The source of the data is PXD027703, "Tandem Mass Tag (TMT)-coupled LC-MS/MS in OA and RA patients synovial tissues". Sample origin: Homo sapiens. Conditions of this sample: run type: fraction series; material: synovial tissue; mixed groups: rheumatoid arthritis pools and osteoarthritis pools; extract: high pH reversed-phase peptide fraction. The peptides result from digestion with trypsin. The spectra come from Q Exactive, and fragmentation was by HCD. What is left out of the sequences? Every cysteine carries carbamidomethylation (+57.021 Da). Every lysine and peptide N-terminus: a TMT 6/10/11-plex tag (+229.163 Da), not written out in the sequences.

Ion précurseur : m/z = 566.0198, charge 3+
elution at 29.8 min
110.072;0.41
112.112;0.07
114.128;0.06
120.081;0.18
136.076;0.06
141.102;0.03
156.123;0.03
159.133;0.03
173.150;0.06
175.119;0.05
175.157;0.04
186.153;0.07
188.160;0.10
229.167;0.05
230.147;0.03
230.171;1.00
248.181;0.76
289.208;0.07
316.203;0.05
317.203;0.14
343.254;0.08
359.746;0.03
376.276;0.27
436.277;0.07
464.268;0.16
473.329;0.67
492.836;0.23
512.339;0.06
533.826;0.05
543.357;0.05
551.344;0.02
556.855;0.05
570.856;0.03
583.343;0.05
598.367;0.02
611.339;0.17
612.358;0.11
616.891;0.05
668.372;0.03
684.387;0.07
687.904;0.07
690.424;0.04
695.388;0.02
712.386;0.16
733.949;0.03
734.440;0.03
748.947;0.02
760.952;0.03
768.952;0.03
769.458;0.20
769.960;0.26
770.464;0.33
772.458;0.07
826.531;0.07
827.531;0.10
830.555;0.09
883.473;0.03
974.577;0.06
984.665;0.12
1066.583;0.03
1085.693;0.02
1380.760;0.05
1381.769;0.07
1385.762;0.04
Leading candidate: SFFTPGKPK
How sure: secure, 99%
Mods: only the fixed ones
Precursor mass error: +2.8 ppm
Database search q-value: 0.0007
Source protein: Sister chromatid cohesion protein PDS5 homolog B (PDS5B, Q9NTI5)
Taxon: Homo sapiens
Observed mass: 1695.038 Da
Order not shown by the fragments: P5-K7
Ions assigned: 376.276 -> y1 | 473.329 -> y2 | 984.665 -> y5 | 492.836 -> y5 2+ | 1085.693 -> y6 | 543.357 -> y6 2+ | 616.891 -> y7 2+ | 690.424 -> y8 2+ | 317.203 -> b1 | 464.268 -> b2 | 611.339 -> b3 | 712.386 -> b4 | 612.358 -> b7 2+ | 289.208 -> a1 | 436.277 -> a2 | 583.343 -> a3 | 684.387 -> a4 | 512.339 -> PGK internal | 120.081 -> immonium F | 230.171 -> whole tag